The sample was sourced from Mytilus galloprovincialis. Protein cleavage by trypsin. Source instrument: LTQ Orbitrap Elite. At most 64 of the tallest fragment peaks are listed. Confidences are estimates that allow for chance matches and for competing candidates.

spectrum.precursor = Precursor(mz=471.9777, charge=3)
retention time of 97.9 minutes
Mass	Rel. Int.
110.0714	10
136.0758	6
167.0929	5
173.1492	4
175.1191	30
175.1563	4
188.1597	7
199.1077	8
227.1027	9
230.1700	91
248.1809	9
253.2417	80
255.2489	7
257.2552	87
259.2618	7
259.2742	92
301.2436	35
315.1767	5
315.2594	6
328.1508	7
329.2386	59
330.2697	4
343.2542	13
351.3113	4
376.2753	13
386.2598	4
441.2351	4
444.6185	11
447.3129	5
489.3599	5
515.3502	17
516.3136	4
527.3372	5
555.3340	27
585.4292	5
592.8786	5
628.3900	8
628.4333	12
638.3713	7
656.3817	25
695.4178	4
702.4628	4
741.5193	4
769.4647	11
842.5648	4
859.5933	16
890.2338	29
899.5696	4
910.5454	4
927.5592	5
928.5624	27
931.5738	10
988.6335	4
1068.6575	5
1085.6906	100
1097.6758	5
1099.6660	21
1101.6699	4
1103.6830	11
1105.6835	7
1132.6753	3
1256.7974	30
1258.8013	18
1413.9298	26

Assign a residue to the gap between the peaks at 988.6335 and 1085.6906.
The residue matching the gap of 97.0571 is proline (P), residue mass 97.0528.

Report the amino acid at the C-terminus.
Arginine, symbol R.

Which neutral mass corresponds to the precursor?
Neutral mass: 1412.911 Da; formula: (m/z − 1.00728) × 3.

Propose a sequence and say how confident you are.
(tmt)-VPETLLK(tmt)R (confident, 99%)

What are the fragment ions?
y(1)	175.12
tag ion	230.17
a(1)	301.24
internal-PET	328.15
b(1)	329.24
internal-PETL	441.24
y(2)-NH3	515.35
a(3)	527.34
b(3)	555.33
a(4)	628.39
y(3)-NH3	628.43
b(4)-H2O	638.37
b(4)	656.38
y(4)-NH3	741.52
b(5)	769.46
y(5)-NH3	842.56
y(5)	859.59
y(6)	988.63
y(7)-NH3	1068.66
y(7)	1085.69

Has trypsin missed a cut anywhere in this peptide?
1 (after K7).

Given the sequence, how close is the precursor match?
Theoretical m/z = 471.9780, thus error = -0.6 ppm.

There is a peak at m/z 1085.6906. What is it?
m/z: 1085.6906 | Ion: y(7) | Description: the last 7 residues (PETLLKR), charge 1+

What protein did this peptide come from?
Large ribosomal subunit protein uL30 (MGAL_10B033177, A0A8B6E6I0), residues 22 to 29.